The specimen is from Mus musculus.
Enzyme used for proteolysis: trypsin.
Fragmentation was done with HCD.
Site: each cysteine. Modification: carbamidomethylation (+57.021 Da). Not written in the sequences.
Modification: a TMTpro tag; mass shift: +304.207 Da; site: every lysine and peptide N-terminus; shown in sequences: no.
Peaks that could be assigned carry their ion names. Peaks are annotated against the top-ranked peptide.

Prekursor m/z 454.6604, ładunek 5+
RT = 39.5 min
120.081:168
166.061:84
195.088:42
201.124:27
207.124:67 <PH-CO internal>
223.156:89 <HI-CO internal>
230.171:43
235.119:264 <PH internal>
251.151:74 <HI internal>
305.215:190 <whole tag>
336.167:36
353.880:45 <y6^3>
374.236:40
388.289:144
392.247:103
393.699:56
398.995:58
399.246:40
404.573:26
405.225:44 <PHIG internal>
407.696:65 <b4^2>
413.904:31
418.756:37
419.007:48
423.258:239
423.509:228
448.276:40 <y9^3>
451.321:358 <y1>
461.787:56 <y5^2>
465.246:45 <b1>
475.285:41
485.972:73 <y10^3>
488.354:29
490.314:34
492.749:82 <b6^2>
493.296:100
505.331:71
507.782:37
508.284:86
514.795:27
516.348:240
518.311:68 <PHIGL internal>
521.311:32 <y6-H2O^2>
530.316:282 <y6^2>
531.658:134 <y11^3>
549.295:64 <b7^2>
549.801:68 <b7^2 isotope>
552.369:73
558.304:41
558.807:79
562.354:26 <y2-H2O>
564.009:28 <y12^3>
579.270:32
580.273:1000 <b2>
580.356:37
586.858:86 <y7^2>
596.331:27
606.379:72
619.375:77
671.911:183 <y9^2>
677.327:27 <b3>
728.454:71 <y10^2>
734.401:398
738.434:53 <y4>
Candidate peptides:
1. CDPHIGLLHR(+28.03)GTEK, good, 90%
Mods: dimethylation on R10; Formula: C87[13C]14H167N25[15N]4O27S; Calculated mass: 2268.2658 Da; Precursor mass error: -0.1 ppm; Protein match: NADH dehydrogenase [ubiquinone] iron-sulfur protein 2, mitochondrial (Ndufs2, Q91WD5); Protein positions: 109-122; Taxon: Mus musculus; Residues the ladder does not order: G11-E13